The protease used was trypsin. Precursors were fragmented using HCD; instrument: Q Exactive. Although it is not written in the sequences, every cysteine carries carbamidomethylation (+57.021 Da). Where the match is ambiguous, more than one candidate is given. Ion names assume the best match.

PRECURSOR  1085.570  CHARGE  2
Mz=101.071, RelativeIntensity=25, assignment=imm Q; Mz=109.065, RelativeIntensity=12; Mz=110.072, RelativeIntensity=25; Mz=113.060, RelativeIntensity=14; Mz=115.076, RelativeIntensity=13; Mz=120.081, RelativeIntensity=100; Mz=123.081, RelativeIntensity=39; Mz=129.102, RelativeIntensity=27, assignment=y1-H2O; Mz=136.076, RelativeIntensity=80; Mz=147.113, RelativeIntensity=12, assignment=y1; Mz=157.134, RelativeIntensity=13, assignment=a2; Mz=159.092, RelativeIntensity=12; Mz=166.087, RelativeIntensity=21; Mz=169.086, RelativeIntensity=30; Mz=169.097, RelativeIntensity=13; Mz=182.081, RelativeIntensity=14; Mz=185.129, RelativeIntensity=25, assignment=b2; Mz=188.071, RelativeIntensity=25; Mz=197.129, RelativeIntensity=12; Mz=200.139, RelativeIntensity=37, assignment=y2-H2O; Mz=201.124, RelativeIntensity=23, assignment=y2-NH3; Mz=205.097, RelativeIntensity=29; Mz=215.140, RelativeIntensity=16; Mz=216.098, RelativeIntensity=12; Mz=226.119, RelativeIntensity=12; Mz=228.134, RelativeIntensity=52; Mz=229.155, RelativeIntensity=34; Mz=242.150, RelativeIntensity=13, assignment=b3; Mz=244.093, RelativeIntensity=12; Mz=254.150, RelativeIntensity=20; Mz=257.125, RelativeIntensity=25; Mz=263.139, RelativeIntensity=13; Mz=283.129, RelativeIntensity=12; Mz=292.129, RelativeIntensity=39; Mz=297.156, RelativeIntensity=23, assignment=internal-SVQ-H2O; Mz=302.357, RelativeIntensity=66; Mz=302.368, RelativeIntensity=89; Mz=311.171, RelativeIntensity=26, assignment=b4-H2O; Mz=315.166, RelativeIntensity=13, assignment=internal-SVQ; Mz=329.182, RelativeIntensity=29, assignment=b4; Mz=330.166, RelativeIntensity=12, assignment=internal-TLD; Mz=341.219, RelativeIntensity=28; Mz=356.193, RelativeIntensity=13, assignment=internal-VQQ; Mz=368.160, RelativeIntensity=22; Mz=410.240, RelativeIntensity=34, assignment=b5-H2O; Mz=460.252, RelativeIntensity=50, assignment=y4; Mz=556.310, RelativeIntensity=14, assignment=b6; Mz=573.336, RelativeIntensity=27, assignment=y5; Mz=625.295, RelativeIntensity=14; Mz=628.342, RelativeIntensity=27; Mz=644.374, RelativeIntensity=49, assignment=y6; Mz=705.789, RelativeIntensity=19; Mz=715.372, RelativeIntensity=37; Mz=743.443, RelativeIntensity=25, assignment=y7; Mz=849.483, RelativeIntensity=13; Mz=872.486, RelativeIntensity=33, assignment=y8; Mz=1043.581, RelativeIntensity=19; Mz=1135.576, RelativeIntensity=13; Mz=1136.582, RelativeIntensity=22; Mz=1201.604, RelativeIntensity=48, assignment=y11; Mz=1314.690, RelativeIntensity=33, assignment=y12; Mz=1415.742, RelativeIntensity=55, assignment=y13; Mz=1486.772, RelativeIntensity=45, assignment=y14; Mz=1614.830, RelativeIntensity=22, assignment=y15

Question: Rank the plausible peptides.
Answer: AIGSVQQATLDDVEVALNQAK
Match probability: 0.99

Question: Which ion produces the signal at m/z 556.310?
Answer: The ion b6 accounts for m/z 556.310: the first 6 residues (AIGSVQ), charge 1+.

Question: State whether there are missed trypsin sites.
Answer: No site was missed.